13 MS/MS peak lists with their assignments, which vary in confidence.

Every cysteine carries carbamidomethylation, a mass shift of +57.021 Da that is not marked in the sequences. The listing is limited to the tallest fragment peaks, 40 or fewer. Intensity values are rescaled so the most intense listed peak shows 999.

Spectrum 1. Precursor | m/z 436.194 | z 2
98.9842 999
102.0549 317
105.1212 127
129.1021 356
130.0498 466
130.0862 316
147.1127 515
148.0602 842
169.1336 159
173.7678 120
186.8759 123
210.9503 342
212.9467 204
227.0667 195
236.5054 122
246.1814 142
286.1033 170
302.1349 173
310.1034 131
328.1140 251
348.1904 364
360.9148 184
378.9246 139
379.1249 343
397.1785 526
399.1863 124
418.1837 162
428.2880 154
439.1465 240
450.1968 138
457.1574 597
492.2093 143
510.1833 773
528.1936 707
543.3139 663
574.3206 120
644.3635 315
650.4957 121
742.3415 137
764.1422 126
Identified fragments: 147.1127: y1 +K, 246.1814: y2 +V, 742.3415: y6, 130.0498: b1 +(+42.01)-S, 129.1021: y1-H2O, 130.0862: y1-NH3, 428.2880: y4-H3PO4, 543.3139: y5-H3PO4, 644.3635: y6-H3PO4, 328.1140: b3-H2O, 102.0549: a1
Matches:
1. (+42.01)-STDS(+79.97)IVK	very strong, 98%
Modified residues: acetylation on the N-terminus and phosphorylation on S4
Chemical formula: C33H59N8O17P
Theoretical neutral mass: 870.3736 Da
Bonds covered: 3 of 6

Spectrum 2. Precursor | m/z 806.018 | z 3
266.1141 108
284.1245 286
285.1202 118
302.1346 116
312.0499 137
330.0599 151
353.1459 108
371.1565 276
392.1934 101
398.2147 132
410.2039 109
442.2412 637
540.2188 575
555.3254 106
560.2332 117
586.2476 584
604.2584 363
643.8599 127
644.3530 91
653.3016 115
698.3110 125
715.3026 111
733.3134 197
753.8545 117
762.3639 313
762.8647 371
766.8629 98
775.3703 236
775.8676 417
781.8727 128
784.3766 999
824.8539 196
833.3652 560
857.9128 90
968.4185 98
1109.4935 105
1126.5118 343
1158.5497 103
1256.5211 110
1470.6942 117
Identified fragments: none
Matches: unidentified

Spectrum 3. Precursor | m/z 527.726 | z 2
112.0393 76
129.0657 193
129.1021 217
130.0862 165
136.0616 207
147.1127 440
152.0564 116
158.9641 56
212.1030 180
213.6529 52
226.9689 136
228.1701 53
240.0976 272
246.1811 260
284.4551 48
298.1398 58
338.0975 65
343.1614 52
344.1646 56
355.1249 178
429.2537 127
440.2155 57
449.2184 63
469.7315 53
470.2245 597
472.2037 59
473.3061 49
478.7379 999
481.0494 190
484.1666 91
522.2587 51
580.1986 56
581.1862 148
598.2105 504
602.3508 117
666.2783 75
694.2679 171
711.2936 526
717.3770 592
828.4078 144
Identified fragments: 147.1127: y1 +K, 246.1811: y2 +V, 473.3061: y4 +NI, 602.3508: y5 +E, 717.3770: y6 +D, 129.1021: y1-H2O, 130.0862: y1-NH3, 228.1701: y2-H2O, 828.4078: y7-NH3, 240.0976: b2-H3PO4, 355.1249: b3-H3PO4, 484.1666: b4-H3PO4, 598.2105: b5-H3PO4, 711.2936: b6-H3PO4, 478.7379: prec-H3PO4²⁺, 472.2037: int DENI
Matches:
1. (+42.01)-S(+79.97)QDENIVK	very strong, 99%
Modified residues: acetylation on the N-terminus and phosphorylation on S1
Chemical formula: C40H68N11O20P
Theoretical neutral mass: 1053.4380 Da
Bonds covered: 5 of 7

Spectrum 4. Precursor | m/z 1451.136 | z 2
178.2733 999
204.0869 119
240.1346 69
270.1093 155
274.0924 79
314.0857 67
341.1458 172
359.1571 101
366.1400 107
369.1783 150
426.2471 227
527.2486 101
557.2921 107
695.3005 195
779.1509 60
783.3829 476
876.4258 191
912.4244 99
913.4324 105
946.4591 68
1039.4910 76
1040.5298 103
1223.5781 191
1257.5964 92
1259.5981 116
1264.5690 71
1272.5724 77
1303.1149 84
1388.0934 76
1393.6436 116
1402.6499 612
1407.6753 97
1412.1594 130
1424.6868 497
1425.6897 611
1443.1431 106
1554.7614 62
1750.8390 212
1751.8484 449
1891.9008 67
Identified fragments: none
Matches: unassigned

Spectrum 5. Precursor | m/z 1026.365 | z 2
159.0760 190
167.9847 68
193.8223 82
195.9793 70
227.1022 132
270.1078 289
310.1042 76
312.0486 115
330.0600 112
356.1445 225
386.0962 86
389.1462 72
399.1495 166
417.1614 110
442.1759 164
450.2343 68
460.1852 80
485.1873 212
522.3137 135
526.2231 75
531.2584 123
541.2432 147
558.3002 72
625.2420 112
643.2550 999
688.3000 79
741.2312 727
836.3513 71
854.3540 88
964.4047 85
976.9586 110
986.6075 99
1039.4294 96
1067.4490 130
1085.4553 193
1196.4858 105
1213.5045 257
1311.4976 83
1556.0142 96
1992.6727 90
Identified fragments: none
Matches: unassigned

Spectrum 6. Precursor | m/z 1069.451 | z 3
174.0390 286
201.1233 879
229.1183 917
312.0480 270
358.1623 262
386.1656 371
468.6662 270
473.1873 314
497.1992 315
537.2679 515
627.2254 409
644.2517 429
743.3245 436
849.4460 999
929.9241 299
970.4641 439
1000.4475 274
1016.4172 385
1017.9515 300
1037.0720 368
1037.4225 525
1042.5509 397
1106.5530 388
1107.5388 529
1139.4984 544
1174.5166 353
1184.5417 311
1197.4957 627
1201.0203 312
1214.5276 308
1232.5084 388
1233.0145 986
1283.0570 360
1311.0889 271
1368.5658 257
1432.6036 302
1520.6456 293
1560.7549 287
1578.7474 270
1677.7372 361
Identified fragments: none
Matches: not identified

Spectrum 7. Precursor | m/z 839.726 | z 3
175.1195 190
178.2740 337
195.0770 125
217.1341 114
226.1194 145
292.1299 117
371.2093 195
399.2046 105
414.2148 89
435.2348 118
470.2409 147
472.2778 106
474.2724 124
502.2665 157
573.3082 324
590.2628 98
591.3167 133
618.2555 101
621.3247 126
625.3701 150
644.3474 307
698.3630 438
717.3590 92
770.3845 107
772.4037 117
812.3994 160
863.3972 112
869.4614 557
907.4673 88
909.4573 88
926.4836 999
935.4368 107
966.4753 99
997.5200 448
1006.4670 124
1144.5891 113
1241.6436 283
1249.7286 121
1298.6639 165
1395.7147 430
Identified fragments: 175.1195: y1 +R, 573.3082: y5, 644.3474: y6 +A, 772.4037: y7 +Q, 869.4614: y8 +P, 435.2348: y8²⁺, 926.4836: y9 +G, 997.5200: y10 +A, 1144.5891: y11 +F, 1241.6436: y12 +P, 621.3247: y12²⁺, 1298.6639: y13 +G, 1395.7147: y14 +P, 698.3630: y14²⁺, 618.2555: b5, 909.4573: y9-NH3, 591.3167: b6-H3PO4, 590.2628: a5, 226.1194: int PQ, 399.2046: int PGPF, 470.2409: int PGPFA
Matches:
1. (+42.01)-ST(+79.97)PPLAASGM(+15.99)APGPFAGPQAQQAAR	weak, 60%
2. (+42.01)-S(+79.97)TPPLAASGM(+15.99)APGPFAGPQAQQAAR	very weak, 35%
Too few site-determining ions to place the modification firmly.

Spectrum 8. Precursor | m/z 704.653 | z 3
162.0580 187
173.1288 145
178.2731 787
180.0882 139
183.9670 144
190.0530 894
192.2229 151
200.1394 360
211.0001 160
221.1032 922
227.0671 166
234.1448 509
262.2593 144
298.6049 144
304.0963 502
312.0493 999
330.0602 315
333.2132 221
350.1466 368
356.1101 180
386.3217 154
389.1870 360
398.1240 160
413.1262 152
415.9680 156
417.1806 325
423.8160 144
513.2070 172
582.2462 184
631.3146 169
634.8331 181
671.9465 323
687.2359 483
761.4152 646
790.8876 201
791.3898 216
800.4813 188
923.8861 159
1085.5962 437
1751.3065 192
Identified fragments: none
Matches: no peptide assigned

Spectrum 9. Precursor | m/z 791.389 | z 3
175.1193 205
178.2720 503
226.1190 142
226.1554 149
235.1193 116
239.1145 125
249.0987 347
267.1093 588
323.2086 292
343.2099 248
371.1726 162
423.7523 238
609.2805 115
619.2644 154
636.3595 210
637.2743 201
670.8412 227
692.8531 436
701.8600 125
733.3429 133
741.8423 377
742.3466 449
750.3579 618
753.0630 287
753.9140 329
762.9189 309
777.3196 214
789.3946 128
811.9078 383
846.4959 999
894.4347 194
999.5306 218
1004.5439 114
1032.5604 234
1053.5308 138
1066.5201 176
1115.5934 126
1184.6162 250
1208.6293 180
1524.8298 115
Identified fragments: none
Matches: unidentified

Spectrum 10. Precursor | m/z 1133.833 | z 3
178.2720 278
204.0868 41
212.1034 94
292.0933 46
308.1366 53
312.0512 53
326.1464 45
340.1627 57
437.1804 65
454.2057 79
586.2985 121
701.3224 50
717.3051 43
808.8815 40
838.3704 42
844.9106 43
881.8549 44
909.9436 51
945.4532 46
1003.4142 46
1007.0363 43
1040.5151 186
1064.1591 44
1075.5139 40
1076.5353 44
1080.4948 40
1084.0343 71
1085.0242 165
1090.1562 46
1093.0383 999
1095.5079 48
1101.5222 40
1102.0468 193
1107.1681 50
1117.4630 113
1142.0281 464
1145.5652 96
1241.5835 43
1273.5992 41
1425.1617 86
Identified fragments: none
Matches: none found

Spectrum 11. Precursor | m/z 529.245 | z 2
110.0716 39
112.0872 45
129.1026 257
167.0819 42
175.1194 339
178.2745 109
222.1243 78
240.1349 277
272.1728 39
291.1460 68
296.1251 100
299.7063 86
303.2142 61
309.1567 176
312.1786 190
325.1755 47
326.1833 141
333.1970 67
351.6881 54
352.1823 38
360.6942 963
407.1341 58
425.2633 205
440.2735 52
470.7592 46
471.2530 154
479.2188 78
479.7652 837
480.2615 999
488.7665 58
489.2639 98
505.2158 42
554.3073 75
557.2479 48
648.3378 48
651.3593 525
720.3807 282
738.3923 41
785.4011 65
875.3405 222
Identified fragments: none
Matches: unidentified

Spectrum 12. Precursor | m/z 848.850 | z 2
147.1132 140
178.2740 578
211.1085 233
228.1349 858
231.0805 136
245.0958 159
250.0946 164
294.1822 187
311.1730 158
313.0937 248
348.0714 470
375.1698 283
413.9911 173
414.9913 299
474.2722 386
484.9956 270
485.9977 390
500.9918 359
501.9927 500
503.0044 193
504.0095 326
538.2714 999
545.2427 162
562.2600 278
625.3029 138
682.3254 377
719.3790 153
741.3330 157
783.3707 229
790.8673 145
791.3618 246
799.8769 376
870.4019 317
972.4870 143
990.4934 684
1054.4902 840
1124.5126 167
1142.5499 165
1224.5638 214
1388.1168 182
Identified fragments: 147.1132: y1 +K, 294.1822: y2 +F, 538.2714: y4 +PM(+15.99), 625.3029: y5 +S, 682.3254: y6 +G, 783.3707: y7 +T, 870.4019: y8 +S, 1054.4902: y10 +PS, 228.1349: b2 +VQ, 375.1698: b3 +M(+15.99), 474.2722: y4-CH4SO, 719.3790: y7-CH4SO, 990.4934: y10-CH4SO, 562.2600: y11-H3PO4²⁺, 1224.5638: y12-H3PO4, 211.1085: b2-NH3, 311.1730: b3-CH4SO, 545.2427: b5-H3PO4, 245.0958: int PM(+15.99)
Matches:
1. VQM(+15.99)TS(+79.97)PSSTGSPM(+15.99)FK	strong, 95%
Modified residues: oxidation on M3, phosphorylation on S5 and oxidation on M13
Chemical formula: C67H110N17O28PS2
Theoretical neutral mass: 1695.6885 Da
Bonds covered: 10 of 14

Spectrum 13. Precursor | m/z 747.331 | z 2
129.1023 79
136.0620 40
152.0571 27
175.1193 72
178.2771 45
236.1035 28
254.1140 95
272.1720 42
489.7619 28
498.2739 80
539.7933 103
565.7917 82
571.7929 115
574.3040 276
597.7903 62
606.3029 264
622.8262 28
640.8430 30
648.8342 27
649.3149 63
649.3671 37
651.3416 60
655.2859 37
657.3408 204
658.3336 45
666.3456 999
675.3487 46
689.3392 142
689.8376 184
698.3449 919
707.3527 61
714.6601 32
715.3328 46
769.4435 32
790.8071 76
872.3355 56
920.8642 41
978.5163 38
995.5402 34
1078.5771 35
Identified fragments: none
Matches: unknown

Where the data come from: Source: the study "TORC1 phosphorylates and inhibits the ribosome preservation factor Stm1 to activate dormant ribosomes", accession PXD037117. Species in the dataset: Saccharomyces cerevisiae and Homo sapiens. Instrument = Orbitrap Fusion Lumos.